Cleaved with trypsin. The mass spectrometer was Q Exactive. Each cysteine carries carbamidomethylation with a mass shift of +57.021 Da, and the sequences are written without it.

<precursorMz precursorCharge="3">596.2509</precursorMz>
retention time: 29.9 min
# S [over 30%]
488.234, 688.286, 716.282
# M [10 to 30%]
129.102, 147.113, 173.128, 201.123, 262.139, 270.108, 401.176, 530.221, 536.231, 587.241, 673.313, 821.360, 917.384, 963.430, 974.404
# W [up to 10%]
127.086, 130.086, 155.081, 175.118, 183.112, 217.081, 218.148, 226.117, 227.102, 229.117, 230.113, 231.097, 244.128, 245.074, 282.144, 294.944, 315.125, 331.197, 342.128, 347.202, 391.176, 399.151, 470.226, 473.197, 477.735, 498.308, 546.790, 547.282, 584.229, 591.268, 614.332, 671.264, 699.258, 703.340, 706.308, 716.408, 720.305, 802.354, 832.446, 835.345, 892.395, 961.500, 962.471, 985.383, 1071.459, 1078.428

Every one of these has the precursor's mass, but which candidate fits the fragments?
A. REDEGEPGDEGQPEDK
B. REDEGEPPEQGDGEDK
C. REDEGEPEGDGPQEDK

A = REDEGEPGDEGQPEDK.

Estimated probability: 0.99
Assigned peaks: 716.282 is b6; 488.234 is y4; 688.286 is a6; 587.241 is b5; 270.108 is internal PGD; 536.231 is y10²⁺; 129.102 is y1-H2O; 974.404 is y9; 262.139 is y2; 673.313 is y6; 530.221 is b4; 147.113 is y1; 401.176 is b3; 917.384 is y8; 342.128 is internal PED; 584.229 is internal PGDEGQ; 802.354 is y7; 130.086 is y1-NH3; 1071.459 is y10; 217.081 is internal ED-CO; 227.102 is internal EP; 985.383 is b9; 399.151 is internal EPGD; 155.081 is internal PG; 699.258 is b6-NH3; 245.074 is internal ED; 127.086 is internal PG-CO; 470.226 is y4-H2O; 244.128 is y2-H2O; 226.117 is internal QP